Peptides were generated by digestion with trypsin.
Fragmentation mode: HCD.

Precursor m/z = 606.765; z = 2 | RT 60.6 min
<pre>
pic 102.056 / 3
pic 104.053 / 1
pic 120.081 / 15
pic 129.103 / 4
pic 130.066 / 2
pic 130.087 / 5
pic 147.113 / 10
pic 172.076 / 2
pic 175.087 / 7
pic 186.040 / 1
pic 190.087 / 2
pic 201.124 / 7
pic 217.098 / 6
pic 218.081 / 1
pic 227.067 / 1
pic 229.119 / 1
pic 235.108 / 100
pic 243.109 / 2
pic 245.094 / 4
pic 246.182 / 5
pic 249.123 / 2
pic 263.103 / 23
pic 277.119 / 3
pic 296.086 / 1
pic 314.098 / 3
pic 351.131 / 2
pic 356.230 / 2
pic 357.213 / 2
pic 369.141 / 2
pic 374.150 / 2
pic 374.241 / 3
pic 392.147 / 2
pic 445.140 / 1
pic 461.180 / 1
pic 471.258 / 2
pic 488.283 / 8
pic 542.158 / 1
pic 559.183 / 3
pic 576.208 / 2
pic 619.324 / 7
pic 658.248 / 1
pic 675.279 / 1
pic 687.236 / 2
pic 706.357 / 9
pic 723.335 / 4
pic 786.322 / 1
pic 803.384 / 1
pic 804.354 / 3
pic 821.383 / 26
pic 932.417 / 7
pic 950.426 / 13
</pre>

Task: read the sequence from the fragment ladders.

For the precursor at m/z 606.765 in charge state 2+, the neutral mass is 1211.515 Da.

y series, read from the C-terminus, beginning at water plus a proton (19.018):
y1 147.113: +128.095 = K
y2 246.182: +99.069 = V
y3 374.241: +128.059 = Q
y4 488.283: +114.042 = N
y5 619.324: +131.041 = M
y6 706.357: +87.033 = S
y7 821.383: +115.026 = a gap consistent with D
y8 950.426: +129.043 = E
Step from the last y ion to MH+: 262.10 = a gap (could be D + F, or M + M, in either order)

From a start of one proton (1.007), the b ions read from the N-terminal end:
b2 263.103: +262.096 = a gap (could be D + F, or M + M, in either order)
b3 392.147: +129.044 = E

These steps get as far as [gap 262.096]E[gap 115.026]SMNQVK, leaving the gaps open.

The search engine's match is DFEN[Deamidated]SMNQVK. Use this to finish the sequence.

262.096: DF, 262.095 by calculation
115.026: N[Deamidated], 115.027 by calculation
Its calculated mass is 1211.513 Da, and the precursor gives 1211.515.

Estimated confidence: 0.99
Identified fragments:
| m/z | ion |
|---|---|
| 102.056 | imm(E) |
| 104.053 | imm(M) |
| 120.081 | imm(F) |
| 129.103 | y1-H2O+ |
| 130.087 | y1-NH3+ |
| 147.113 | y1+ |
| 235.108 | a2+ |
| 243.109 | int NQ |
| 245.094 | b2-H2O+ |
| 246.182 | y2+ |
| 249.123 | int FE-CO |
| 263.103 | b2+ |
| 277.119 | int FE |
| 356.230 | y3-H2O+ |
| 357.213 | y3-NH3+ |
| 374.150 | int MNQ |
| 374.241 | y3+ |
| 392.147 | b3+ |
| 461.180 | int SMNQ |
| 471.258 | y4-NH3+ |
| 488.283 | y4+ |
| 619.324 | y5+ |
| 706.357 | y6+ |
| 804.354 | y7-NH3+ |
| 821.383 | y7+ |
| 932.417 | y8-H2O+ |
| 950.426 | y8+ |